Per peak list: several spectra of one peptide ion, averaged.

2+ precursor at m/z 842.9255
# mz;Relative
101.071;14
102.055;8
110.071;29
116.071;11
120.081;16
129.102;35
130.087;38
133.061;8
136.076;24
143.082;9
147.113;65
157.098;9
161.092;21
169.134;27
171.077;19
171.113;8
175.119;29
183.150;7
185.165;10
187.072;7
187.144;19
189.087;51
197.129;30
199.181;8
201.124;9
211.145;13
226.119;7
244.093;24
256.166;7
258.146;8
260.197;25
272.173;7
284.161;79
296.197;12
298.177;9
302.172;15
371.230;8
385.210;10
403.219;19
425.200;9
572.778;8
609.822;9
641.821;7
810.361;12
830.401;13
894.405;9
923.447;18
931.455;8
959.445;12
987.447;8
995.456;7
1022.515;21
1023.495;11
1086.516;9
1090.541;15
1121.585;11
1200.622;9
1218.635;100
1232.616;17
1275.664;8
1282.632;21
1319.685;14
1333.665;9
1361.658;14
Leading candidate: STLTPVVISNM(ox)DEIK with a sodium ion in place of a proton (+21.982 Da) (unlocalised) (prob. 99%)
Protein match: PTS system glucose-specific EIIA component (crr, P69783)
Peak annotations: y1-H2O at 129.102, y1-NH3 at 130.087, y1 at 147.113, a2 at 161.092, b2-H2O at 171.077, b2 at 189.087, y2 at 260.197, b3-H2O at 284.161, int PVV at 296.197, int TPV at 298.177, b3 at 302.172, b4-H2O at 385.210, b4 at 403.219, y11-CH4SO(2+) at 609.822, y11(2+) at 641.821, y7-CH4SO at 810.361, y8-CH4SO at 923.447, y8 at 987.447, y9-CH4SO at 1022.515, y9 at 1086.516, y10-CH4SO at 1121.585, y11-CH4SO at 1218.635, y11 at 1282.632, y12-CH4SO at 1319.685, b13-CH4SO at 1361.658

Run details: The sample under study is from Escherichia coli. Fragmentation mode: HCD.